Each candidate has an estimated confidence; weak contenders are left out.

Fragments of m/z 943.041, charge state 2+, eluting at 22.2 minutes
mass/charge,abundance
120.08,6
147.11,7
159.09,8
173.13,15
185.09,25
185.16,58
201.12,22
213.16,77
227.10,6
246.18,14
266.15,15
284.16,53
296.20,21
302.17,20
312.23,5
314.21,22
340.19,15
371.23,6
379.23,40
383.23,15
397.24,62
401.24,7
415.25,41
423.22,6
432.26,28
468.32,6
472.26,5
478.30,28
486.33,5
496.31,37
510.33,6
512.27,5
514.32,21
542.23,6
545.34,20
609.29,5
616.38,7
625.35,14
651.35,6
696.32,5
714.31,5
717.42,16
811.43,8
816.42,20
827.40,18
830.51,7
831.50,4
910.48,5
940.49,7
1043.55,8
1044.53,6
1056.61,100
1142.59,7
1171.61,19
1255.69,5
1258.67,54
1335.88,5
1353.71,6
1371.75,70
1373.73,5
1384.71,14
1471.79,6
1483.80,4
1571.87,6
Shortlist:
- LVTTVLSDPELTALWVK - 99%
Chemical formula: C88H145N19O26
Calculated monoisotopic mass: 1884.0608 Da
Intensity explained: 73%
Protein's organism: Dictyostelium discoideum
Measured neutral mass: 1884.067 Da
Order not fixed by the main ion series: L1-V2, P9-E10
Peak annotations:
147.11  y1
159.09  imm. W
173.13  internal VT-CO
185.16  a2
201.12  internal VT
213.16  b2
227.10  internal PE
246.18  y2
284.16  internal VTT-H2O
296.20  b3-H2O
302.17  internal VTT
314.21  b3
340.19  internal PEL
397.24  b4-H2O
415.25  b4
432.26  y3
486.33  a5
496.31  b5-H2O
512.27  internal PELTA
514.32  b5
545.34  y4
616.38  y5
625.35  internal PELTAL
717.42  y6
830.51  y7
1056.61  y9
1171.61  y10
1258.67  y11
1371.75  y12
1571.87  y14

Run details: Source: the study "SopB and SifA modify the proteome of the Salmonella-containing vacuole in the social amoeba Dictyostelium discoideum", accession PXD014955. Species in the dataset: Dictyostelium discoideum and Salmonella enterica subsp. enterica serovar Typhimurium str. 14028S. Sample details: fraction: gel slice 7. Enzyme: trypsin. The measurements used Q Exactive as the mass spectrometer and HCD for fragmentation.